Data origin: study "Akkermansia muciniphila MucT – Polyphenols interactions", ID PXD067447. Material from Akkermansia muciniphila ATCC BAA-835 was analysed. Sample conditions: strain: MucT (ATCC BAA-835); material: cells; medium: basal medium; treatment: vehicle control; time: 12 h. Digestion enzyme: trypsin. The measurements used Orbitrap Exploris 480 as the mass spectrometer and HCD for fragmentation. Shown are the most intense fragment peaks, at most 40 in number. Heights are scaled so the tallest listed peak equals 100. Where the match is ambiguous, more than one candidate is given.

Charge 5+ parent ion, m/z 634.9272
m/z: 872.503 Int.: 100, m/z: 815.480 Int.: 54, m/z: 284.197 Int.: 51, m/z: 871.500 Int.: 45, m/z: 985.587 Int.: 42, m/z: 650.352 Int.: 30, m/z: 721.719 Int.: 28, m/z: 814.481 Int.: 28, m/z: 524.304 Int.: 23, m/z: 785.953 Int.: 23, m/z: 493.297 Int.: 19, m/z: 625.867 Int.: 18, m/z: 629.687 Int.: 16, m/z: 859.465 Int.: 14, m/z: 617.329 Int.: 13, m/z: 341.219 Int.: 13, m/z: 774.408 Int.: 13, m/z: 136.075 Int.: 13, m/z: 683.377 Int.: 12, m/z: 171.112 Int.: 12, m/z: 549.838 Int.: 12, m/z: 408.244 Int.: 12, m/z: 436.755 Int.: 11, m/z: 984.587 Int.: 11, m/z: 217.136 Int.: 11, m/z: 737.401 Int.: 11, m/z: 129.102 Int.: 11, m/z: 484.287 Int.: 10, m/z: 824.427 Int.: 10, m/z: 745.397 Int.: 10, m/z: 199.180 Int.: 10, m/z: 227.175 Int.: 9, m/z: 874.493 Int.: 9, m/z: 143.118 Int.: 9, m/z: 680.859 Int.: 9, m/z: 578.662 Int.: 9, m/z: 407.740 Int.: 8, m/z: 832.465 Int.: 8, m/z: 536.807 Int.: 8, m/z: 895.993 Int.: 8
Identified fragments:
- 129.102: y1-18
- 217.136: a2
- 484.287: y9^2+
- 617.329: y19^3+
- 650.352: y20^3+
- 683.377: y21^3+
- 721.719: y22^3+
- 745.397: y23^3+
- 774.408: y24^3+
ID: MIDFLTESADVVARGQGGNNAGHTVIANGKK
Confidence: 60%
Probable co-eluting peptide: GIILGPVQTTIR [z=2] - b2 171.112, b3 284.197, y7 814.481, y8 871.500, y9 984.587